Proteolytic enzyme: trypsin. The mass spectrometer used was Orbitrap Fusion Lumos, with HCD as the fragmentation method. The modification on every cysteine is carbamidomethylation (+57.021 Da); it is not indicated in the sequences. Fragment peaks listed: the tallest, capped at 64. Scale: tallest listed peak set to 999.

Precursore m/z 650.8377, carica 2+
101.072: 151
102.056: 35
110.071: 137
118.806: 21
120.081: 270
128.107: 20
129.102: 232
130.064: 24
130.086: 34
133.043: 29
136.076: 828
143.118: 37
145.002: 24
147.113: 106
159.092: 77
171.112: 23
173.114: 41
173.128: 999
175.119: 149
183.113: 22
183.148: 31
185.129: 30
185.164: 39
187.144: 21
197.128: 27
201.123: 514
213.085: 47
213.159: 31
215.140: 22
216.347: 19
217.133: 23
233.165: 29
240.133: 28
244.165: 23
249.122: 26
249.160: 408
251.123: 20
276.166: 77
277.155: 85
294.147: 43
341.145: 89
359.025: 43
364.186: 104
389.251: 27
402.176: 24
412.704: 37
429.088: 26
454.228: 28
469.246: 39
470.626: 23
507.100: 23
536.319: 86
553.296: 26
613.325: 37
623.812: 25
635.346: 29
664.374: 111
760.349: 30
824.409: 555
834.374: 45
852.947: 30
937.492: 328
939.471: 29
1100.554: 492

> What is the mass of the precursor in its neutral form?
That works out to 1299.661 Da: (m/z − 1.00728) × 2.

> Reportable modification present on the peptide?
No.

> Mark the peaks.
y1 +R	175.12
y2 +T	276.17
y3 +L	389.25
y4 +F	536.32
y5 +Q	664.37
y6 +C	824.41
y6^2+	412.70
y7 +I	937.49
y7^2+	469.25
y8 +Y	1100.55
b2 +TV	201.12
b3 +Y	364.19
b2-H2O	183.11
a2	173.13
internal-LT-CO	187.14
internal-LT-H2O	197.13
internal-LT	215.14
internal-YI-CO	249.16
internal-YI	277.16
Q immonium	101.07
F immonium	120.08
C(cam) immonium	133.04
Y immonium	136.08

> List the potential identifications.
* TVYICQFLTR - 99%

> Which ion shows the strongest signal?
The peak at m/z 173.128 is the ion a2, which here means the first 2 residues (TV), charge 1+, minus CO.

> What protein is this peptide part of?
Telomeric repeat-binding factor 1 (Terf1, P70371), residues 109 to 118.